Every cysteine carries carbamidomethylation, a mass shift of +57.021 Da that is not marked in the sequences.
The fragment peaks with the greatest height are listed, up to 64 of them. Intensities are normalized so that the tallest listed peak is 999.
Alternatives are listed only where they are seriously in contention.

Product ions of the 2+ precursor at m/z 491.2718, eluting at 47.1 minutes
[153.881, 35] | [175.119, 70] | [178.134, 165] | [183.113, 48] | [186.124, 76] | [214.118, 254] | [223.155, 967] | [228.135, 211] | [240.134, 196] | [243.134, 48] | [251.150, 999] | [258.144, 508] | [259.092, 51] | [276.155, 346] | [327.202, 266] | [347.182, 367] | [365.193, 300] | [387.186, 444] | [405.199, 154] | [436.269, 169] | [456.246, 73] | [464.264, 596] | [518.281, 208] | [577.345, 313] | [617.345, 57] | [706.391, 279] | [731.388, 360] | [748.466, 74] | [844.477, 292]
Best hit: HLNVIEEK
Confidence: 99%
Could also be: none found
Modified residues: none
Formula: C43H72N12O14
Theoretical neutral mass: 980.5291 Da
Error: -0.0 ppm
Matched intensity: 93%
Backbone bonds with an ion: 6 of 7
Fragment assignments: 186.12 (int. NV-CO); 214.12 (int. NV); 223.16 (a2); 228.14 (int. LN); 243.13 (int. IE); 251.15 (b2); 258.14 (y2-H2O); 259.09 (int. EE); 276.16 (y2); 327.20 (int. LNV); 347.18 (b3-H2O); 365.19 (b3); 387.19 (y3-H2O); 405.20 (y3); 436.27 (a4); 456.25 (int. NVIE); 464.26 (b4); 518.28 (y4); 577.35 (b5); 617.35 (y5); 706.39 (b6); 731.39 (y6); 844.48 (y7)

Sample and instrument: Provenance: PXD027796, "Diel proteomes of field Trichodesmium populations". Proteins were proteolysed with trypsin. Data acquired on Q Exactive HF.